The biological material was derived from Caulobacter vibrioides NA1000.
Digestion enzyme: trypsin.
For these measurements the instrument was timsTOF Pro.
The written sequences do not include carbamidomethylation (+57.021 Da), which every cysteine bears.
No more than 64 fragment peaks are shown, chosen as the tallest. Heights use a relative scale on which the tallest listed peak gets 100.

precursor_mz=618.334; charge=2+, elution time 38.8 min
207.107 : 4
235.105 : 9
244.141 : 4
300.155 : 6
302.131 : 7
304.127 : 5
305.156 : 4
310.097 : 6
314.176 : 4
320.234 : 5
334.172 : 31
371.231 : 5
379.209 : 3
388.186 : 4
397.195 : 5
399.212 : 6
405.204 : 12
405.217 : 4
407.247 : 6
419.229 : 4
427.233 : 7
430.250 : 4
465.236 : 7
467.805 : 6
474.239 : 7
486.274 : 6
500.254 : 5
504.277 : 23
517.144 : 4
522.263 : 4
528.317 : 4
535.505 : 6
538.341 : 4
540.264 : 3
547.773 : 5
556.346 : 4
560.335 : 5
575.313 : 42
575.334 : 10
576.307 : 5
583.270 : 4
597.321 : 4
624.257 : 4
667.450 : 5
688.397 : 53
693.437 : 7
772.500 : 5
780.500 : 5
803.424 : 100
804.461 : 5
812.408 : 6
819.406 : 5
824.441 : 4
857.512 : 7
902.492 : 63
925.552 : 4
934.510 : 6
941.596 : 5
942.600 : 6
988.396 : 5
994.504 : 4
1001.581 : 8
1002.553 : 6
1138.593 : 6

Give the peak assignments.
405.204 y3, 504.277 y4, 575.313 y5, 688.397 y6, 803.424 y7, 902.492 y8, 235.105 b2, 334.172 b3, 388.186 y3-NH3, 300.155 int DLA

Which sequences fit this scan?
SFVVDLAVTER - 0.99